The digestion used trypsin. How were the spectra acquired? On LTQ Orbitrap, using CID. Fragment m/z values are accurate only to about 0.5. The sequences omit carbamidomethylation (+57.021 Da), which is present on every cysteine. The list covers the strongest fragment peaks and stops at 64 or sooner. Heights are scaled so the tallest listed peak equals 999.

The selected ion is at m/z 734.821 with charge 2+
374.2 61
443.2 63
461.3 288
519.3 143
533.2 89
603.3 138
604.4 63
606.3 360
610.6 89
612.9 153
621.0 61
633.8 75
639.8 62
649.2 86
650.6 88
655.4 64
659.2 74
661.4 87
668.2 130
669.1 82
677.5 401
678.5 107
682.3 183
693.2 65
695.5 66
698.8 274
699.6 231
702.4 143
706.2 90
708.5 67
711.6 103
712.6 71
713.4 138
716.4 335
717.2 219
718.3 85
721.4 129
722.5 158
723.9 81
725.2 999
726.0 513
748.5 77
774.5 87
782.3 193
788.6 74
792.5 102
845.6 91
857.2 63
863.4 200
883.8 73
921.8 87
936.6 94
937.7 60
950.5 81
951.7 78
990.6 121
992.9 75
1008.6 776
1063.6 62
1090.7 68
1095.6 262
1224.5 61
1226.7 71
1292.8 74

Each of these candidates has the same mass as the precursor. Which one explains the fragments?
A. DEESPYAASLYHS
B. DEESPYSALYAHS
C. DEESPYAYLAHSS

Result: A, DEESPYAASLYHS. The b and y ion matches total 17 for A, 13 for B and 11 for C.

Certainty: 90%
Ions assigned: 374.2 = b3 | 443.2 = b4-H2O | 461.3 = b4 | 519.3 = y4 | 606.3 = y5 | 612.9 = y11++ | 677.5 = y6 | 678.5 = y6 isotope | 721.4 = b6 | 748.5 = y7 | 774.5 = b7-H2O | 792.5 = b7 | 863.4 = b8 | 950.5 = b9 | 990.6 = y9-H2O | 1008.6 = y9 | 1063.6 = b10 | 1095.6 = y10 | 1224.5 = y11 | 1226.7 = b11